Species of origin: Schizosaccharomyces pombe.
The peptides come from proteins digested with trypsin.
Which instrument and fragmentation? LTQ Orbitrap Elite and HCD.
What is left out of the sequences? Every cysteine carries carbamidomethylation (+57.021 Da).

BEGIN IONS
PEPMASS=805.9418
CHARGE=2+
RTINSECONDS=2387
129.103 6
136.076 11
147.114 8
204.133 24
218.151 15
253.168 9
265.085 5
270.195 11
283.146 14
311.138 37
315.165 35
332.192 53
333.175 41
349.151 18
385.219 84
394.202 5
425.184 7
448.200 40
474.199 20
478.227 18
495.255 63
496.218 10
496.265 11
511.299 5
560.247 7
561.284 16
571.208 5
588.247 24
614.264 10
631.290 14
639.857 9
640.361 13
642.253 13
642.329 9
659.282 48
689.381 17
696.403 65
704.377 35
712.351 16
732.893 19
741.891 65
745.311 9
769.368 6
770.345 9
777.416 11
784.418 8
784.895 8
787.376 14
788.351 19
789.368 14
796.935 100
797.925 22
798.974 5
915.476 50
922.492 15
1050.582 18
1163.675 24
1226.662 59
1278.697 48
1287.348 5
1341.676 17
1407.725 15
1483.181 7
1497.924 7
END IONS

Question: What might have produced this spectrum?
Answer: LRDPTLPEKIDEGK
Reliability: confident
Runners-up: none close

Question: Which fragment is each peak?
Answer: 147.114 y1; 204.133 y2; 333.175 y3; 448.200 y4; 561.284 y5; 689.381 y6; 915.476 y8; 1226.662 y11; 1341.676 y12; 270.195 b2; 385.219 b3; 696.403 b6; 922.492 b8; 1050.582 b9; 1163.675 b10; 1278.697 b11; 639.857 b11++; 1407.725 b12; 704.377 b12++; 732.893 b13++; 129.103 y1-H2O; 315.165 y3-H2O; 253.168 b2-NH3; 796.935 precursor-H2O++; 712.351 int. PEKIDE; 640.361 b11++ 13C

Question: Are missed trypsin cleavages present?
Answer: 2 missed, following R2 and K9.